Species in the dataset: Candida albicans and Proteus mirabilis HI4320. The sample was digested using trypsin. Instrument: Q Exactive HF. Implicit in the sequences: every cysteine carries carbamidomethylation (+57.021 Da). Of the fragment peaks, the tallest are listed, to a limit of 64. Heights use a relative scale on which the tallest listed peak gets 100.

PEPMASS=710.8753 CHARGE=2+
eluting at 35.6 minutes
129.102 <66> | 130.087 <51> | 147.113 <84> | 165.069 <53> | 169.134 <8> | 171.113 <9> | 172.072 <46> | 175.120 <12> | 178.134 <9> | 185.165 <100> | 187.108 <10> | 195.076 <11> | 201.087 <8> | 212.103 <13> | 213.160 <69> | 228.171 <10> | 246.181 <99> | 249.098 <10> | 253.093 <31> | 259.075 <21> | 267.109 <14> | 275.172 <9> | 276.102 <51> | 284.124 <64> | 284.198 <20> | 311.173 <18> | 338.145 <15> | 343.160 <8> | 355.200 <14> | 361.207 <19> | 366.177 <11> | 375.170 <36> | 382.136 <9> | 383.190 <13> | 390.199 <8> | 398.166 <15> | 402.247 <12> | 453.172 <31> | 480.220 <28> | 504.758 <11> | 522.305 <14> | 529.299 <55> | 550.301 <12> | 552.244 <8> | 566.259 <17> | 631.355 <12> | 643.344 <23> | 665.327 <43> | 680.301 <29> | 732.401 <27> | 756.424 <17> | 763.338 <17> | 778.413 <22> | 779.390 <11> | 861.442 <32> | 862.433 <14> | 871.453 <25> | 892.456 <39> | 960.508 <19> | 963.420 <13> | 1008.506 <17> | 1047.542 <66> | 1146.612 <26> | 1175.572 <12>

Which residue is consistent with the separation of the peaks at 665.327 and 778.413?
The spacing of 113.086 matches leucine or isoleucine (L/I), whose residue mass is 113.084.

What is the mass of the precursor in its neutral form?
Multiplying (m/z − 1.00728) by 2 gives a neutral mass of 1419.736 Da.

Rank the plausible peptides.
1. LVAEHDINPADVK: confident

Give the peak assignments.
129.102 = y1-H2O; 130.087 = y1-NH3; 147.113 = y1; 171.113 = VA internal; 185.165 = a2; 201.087 = AE internal; 212.103 = NP internal; 213.160 = b2; 228.171 = y2-H2O; 246.181 = y2; 249.098 = EH-H2O internal; 253.093 = HD internal; 267.109 = EH internal; 284.124 = PAD internal; 284.198 = b3; 338.145 = AEH internal; 343.160 = DIN internal; 361.207 = y3; 366.177 = HDI internal; 382.136 = EHD internal; 383.190 = PADV internal; 398.166 = NPAD internal; 453.172 = AEHD internal; 480.220 = HDIN internal; 504.758 = y9++; 522.305 = a5; 529.299 = y5; 550.301 = b5; 643.344 = y6; 665.327 = b6; 756.424 = y7; 778.413 = b7; 871.453 = y8; 892.456 = b8; 1008.506 = y9; 1175.572 = b11
Apparently also in the isolation window: M(ox)QVSVETTQGLGR, 2+, precursor 711.36. Ions: 175.120 = y1; 276.102 = b2; 375.170 = b3; 402.247 = y4; 631.355 = y6; 732.401 = y7; 861.442 = y8; 960.508 = y9; 1047.542 = y10; 1146.612 = y11